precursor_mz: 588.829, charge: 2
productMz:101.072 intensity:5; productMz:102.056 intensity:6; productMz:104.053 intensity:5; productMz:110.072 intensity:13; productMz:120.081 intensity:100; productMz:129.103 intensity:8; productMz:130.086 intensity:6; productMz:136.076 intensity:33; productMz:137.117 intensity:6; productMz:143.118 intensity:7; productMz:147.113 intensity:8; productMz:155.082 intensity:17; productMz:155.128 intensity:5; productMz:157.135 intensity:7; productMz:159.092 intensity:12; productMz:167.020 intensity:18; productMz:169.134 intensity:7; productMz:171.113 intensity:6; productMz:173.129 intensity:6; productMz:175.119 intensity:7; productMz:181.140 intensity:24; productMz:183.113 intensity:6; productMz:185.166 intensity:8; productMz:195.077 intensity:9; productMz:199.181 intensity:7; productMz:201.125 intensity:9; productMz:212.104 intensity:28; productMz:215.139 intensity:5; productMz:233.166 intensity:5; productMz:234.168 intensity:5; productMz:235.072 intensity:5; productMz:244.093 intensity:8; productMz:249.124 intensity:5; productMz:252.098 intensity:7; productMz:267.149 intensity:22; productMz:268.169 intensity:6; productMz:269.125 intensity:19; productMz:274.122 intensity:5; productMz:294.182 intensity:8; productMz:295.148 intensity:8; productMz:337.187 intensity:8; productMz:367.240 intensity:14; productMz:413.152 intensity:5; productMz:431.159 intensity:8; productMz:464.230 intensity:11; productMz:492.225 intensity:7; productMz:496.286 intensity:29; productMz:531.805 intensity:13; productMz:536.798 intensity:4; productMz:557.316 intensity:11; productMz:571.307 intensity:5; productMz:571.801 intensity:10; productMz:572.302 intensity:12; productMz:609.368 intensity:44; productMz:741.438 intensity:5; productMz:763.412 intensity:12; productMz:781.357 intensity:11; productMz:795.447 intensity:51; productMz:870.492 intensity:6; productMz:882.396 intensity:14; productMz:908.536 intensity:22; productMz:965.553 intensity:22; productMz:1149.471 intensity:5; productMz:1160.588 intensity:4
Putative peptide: NPGLWLESVR(+6)
Match confidence: 99%
Modifications: a heavy SILAC label on R10
Chemical formula: C47[13C]6H83N15O15
Calculated mass: 1175.6394 Da
Bonds covered: 8 of 9
Protein match: Pre-mRNA-processing factor 6 (PRPF6, O94906)
Residues: 776-785
Neutral mass: 1175.643 Da
Annotation: 102.056: Imm-E, 159.092: Imm-W, 181.140: y1, 195.077: b2-NH3, 212.104: b2, 252.098: b3-NH3, 269.125: b3, 367.240: y3, 496.286: y4, 531.805: y9++, 609.368: y5, 795.447: y6, 908.536: y7, 965.553: y8

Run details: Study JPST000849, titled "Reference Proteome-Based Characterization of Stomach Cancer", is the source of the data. The biological source of the sample is Homo sapiens. Sample details: strain: SNU-16; material: cells; health: stomach cancer; fraction: fraction 6. The protease used was trypsin. Acquisition details: instrument Q Exactive, fragmentation HCD.